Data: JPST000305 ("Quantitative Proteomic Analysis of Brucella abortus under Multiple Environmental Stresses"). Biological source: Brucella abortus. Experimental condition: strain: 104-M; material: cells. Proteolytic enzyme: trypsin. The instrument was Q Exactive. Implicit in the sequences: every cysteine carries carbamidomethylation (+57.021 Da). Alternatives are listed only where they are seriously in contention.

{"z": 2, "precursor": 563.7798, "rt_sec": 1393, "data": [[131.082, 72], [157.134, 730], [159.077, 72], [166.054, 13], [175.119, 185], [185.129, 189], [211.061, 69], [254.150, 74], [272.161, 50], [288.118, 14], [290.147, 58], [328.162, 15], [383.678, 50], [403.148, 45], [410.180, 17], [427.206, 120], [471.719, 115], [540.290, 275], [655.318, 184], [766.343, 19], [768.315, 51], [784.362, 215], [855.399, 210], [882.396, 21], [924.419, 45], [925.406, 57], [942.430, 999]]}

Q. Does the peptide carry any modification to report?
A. No, none.

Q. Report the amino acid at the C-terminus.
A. R (arginine).

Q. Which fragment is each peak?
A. 175.119 y1 | 290.147 y2 | 427.206 y3 | 540.290 y4 | 655.318 y5 | 328.162 y5^2 | 784.362 y6 | 855.399 y7 | 942.430 y8 | 471.719 y8^2 | 185.129 b2 | 272.161 b3 | 410.180 y3-NH3 | 766.343 y6-H2O | 383.678 y6-H2O^2 | 924.419 y8-H2O | 925.406 y8-NH3 | 254.150 b3-H2O | 157.134 a2 | 131.082 int SA-CO | 159.077 int SA | 288.118 int SAE | 403.148 int SAED

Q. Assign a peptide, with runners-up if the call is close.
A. AISAEDLHDR
Assignment confidence: secure

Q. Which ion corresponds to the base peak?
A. The identity of the m/z 942.430 peak is y8: the last 8 residues (SAEDLHDR), charge 1+.

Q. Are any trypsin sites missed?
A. Zero missed sites.

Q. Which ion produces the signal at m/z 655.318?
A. Peak at m/z 655.318, assigned y5: the last 5 residues (DLHDR), charge 1+.